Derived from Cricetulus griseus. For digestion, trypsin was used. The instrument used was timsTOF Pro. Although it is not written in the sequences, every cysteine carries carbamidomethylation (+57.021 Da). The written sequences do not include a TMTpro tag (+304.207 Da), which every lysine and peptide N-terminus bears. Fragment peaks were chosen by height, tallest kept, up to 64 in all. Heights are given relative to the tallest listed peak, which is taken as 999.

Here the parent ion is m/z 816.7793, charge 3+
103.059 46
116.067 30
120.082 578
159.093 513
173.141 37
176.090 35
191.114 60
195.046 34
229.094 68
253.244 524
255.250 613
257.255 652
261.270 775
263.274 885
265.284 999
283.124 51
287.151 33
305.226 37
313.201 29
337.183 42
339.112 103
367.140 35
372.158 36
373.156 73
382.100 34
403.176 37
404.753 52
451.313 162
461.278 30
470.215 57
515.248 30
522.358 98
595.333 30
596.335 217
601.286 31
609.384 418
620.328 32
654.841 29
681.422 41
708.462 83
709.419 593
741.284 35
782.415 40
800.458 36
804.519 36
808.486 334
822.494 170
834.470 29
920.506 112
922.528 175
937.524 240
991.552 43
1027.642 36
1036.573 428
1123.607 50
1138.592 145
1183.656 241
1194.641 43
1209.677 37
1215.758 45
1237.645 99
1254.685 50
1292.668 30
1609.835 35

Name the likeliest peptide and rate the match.
YGALVNNFAAWDNVSAK
Estimated confidence: 99%
Alternatives: none

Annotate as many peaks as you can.
120.082: Imm-F; 159.093: Imm-W; 229.094: int(NN); 451.313: y1; 522.358: y2; 596.335: b3; 609.384: y3; 681.422: a4; 708.462: y4; 709.419: b4; 808.486: b5; 822.494: y5; 920.506: y6-NH3; 922.528: b6; 937.524: y6; 1036.573: b7; 1123.607: y7; 1183.656: b8; 1194.641: y8; 1237.645: b9-NH3; 1254.685: b9

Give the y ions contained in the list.
y1, y2, y3, y4, y5, y6, y7 and y8.

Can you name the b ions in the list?
b3, b4, b5, b6, b7, b8 and b9.

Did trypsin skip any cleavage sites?
No site was missed.